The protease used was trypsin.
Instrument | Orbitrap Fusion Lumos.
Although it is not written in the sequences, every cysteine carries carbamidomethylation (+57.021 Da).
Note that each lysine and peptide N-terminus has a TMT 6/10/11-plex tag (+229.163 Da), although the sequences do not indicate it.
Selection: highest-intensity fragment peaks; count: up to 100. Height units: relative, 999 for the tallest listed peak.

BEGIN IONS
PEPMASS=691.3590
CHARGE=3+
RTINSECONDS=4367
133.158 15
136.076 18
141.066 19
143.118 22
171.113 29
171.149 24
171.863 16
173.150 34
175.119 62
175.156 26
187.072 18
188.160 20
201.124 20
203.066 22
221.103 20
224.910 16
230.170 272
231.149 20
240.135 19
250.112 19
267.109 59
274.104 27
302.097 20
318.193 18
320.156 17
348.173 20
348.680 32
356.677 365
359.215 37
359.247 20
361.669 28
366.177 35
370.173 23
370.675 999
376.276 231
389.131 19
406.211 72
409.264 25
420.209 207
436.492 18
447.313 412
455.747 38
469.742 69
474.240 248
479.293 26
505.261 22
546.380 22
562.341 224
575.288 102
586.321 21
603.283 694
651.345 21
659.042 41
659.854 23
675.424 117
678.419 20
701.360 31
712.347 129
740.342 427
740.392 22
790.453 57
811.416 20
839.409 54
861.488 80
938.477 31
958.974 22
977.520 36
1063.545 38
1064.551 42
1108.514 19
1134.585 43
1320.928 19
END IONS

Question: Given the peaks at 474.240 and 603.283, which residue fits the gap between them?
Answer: The two peaks differ by 129.043; this matches glutamate (E), residue mass 129.043.

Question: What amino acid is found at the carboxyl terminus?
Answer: K, lysine.

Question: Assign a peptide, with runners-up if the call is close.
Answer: EDEHVVASDADLDAK, very strong, 99%

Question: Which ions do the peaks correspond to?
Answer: 143.12 is internal VA-CO; 171.11 is internal VA; 187.07 is internal DA; 203.07 is internal SD; 230.17 is tag ion; 267.11 is internal EH; 274.10 is internal ASD; 302.10 is internal DAD; 359.22 is b1; 359.25 is y1-NH3; 361.67 is b4-H2O²⁺; 366.18 is internal EHV; 370.68 is b4²⁺; 376.28 is y1; 389.13 is internal SDAD; 420.21 is b5²⁺; 447.31 is y2; 469.74 is b6²⁺; 474.24 is b2; 505.26 is b7²⁺; 562.34 is y3; 575.29 is a3; 603.28 is b3; 675.42 is y4; 712.35 is a4; 740.34 is b4; 790.45 is y5; 811.42 is a5; 839.41 is b5; 861.49 is y6; 938.48 is b6; 1063.55 is y8; 1064.55 is y8+i; 1134.59 is y9

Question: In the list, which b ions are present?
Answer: b1, b2, b3, b4, b5, b6 and b7.

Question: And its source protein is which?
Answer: Islet cell autoantigen 1 (Ica1, P97411), residues 44 to 58.

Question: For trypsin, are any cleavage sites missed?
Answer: There are none.

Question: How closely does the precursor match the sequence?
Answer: The error is +3.7 ppm, given a calculated m/z of 691.3565.